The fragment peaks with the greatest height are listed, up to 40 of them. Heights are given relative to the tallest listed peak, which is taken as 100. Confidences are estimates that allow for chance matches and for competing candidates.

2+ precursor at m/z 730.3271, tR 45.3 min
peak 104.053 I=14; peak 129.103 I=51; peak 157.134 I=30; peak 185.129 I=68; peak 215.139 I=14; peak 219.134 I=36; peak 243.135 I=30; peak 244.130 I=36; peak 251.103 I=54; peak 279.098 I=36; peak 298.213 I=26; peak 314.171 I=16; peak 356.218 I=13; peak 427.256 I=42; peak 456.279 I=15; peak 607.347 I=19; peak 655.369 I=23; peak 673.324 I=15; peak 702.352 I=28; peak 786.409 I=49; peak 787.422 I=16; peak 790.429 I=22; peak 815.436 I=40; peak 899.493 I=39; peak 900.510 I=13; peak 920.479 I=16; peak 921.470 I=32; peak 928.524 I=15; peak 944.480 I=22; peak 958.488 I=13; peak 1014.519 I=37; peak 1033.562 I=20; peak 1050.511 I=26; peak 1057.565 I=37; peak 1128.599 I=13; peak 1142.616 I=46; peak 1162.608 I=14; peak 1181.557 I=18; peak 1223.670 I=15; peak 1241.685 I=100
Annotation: 790.43 y6+; 921.47 y7+; 1050.51 y8+; 1181.56 y9+; 279.10 b2+; 129.10 y1-H2O+; 251.10 a2+; 104.05 imm M
Rank 1: DYMEMGWWTLK (prob. 0.90)
Modified residues: none; Formula: C68H94N14O18S2; Share of listed intensity explained: 22%; Backbone bonds with an ion: 4 of 10; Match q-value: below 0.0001; Protein match: Isoleucine--tRNA ligase (ileS, Q6LX78); Residues the ladder does not order: D1-Y2, G6-K11
Probably mixed in: LALELDMIDKVIS, charge 2, m/z 730.41; its peaks: 185.13 b2+; 219.13 y2+; 298.21 b3+; 427.26 b4+; 655.37 b6+; 786.41 b7+; 899.49 b8+; 920.48 y8+; 1014.52 b9+; 1033.56 y9+; 1142.62 b10+; 1162.61 y10+; 1241.69 b11+

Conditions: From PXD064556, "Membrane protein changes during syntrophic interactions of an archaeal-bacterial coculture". The study's record names Nitratidesulfovibrio vulgaris str. Hildenborough and Methanococcus maripaludis S2. Digestion: trypsin. Which instrument and fragmentation? Orbitrap Exploris 480 and HCD.